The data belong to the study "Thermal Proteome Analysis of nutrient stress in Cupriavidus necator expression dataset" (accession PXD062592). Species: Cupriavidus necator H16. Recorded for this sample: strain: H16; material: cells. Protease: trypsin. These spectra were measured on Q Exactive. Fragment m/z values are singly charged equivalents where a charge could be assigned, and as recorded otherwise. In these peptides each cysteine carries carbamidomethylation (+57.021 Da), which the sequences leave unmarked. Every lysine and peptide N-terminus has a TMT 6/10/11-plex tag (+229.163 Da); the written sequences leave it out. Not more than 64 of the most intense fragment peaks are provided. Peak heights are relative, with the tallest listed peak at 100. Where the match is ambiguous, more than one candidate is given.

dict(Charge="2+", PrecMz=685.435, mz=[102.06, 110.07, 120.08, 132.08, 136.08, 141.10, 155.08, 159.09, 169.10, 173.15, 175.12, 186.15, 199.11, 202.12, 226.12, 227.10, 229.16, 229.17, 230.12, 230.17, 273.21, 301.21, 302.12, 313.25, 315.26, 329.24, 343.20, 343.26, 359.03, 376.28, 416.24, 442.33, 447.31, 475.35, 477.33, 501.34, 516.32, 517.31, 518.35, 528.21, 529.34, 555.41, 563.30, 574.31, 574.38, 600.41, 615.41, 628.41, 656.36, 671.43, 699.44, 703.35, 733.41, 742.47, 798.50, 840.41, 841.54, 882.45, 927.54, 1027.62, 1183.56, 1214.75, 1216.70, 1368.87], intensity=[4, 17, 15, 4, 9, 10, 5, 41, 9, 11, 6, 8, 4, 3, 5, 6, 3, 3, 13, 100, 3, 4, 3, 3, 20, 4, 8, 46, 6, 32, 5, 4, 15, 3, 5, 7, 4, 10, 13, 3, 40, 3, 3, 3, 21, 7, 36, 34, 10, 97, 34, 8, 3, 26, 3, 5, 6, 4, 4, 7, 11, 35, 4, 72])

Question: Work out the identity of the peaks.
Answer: 376.28 -> y1 | 477.33 -> y2 | 574.38 -> y3 | 671.43 -> y4 | 742.47 -> y5 | 841.54 -> y6 | 1027.62 -> y7 | 343.26 -> b1 | 529.34 -> b2 | 628.41 -> b3 | 699.44 -> b4 | 315.26 -> a1 | 501.34 -> a2 | 600.41 -> a3 | 141.10 -> internal AP-CO | 169.10 -> internal AP | 199.11 -> internal PT | 159.09 -> imm. W | 230.17 -> tag ion

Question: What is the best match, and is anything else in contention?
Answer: LWVAPPTK
Certainty: 99%

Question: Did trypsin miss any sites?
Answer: None were missed.

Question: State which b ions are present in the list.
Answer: b1, b2, b3 and b4.

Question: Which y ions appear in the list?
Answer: y1, y2, y3, y4, y5, y6 and y7.